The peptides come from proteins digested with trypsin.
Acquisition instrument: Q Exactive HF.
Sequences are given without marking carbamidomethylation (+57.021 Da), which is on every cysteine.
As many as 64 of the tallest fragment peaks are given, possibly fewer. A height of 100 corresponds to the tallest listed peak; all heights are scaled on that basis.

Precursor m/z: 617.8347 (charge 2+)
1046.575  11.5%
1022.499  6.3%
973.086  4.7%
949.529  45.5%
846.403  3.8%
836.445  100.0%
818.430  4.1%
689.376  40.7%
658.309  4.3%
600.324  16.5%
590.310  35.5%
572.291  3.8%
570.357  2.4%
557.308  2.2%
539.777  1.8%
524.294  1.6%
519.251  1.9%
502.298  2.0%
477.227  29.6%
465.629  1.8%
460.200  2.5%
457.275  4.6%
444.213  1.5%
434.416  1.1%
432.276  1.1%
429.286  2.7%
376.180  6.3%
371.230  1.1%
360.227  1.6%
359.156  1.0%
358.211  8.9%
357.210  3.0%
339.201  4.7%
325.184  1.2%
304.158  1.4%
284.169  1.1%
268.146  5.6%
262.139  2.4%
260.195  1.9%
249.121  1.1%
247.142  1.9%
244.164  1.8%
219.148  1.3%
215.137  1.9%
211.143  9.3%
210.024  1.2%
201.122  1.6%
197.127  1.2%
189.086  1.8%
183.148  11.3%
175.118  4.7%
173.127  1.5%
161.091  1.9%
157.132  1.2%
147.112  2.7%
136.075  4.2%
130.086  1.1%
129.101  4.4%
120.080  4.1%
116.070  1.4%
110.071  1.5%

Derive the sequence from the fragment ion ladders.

Precursor m/z 617.8347 at 2+ works out to 1233.655 Da neutral mass.

y series (read from the C-terminus; start 19.018, water plus a proton):
y1 147.112: +128.094 = K
y2 262.139: +115.027 = D
y3 376.180: +114.041 = N
y4 477.227: +101.047 = T
y5 590.310: +113.083 = L/I
y6 689.376: +99.066 = V
y7 836.445: +147.069 = F
y8 949.529: +113.084 = L/I
y9 1046.575: +97.046 = P
The last y ion falls 188.09 short of MH+, which corresponds to maybe S + T; order not shown

Putting the steps together: [188.09 Da]PLFVLTNDK. This is not a full sequence. Mass does not tell L from I, so L stands for either.

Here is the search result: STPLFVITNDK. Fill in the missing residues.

188.09: ST, 188.080 by calculation
Peptide mass: 1233.661 Da (calculated).

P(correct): 0.99
Fragment ions:
147.112: y1
262.139: y2
376.180: y3
477.227: y4
590.310: y5
689.376: y6
836.445: y7
949.529: y8
1046.575: y9
189.086: b2
129.101: y1-H2O
130.086: y1-NH3
359.156: y3-NH3
460.200: y4-NH3
818.430: y7-H2O
161.091: a2
183.148: internal PL-CO
197.127: internal IT-H2O
211.143: internal PL
215.137: internal IT
219.148: internal FV-CO
247.142: internal FV
358.211: internal PLF
360.227: internal LFV
457.275: internal PLFV
570.357: internal PLFVI
120.080: immonium F